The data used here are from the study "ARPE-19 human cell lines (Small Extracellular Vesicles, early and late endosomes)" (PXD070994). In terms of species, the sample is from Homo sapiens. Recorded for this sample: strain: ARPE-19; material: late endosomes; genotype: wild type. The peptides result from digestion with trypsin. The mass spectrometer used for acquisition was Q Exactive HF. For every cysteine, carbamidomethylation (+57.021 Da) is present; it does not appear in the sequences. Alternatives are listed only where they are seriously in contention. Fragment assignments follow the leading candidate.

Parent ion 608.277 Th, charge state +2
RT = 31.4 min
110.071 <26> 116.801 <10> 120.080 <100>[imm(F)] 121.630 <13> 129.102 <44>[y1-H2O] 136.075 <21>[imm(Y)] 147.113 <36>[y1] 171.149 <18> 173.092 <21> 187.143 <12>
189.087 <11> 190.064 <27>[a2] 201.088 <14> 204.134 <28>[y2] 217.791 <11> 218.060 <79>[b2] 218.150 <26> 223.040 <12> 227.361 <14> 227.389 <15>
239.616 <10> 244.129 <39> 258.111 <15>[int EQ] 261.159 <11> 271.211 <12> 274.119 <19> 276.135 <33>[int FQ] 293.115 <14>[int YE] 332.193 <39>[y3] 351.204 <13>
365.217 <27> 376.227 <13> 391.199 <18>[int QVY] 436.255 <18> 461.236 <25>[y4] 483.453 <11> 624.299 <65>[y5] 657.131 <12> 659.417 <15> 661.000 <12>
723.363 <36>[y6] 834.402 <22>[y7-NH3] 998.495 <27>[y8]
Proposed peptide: GCFQVYEQGK
Est. probability: 99%
Intensity explained: 60% | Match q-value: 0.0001 | Protein match: Activin receptor type-1 (ACVR1, Q04771) | Organism: Homo sapiens | Observed mass: 1214.539 Da | Stretches of unproven order: G1-C2, F3-Q4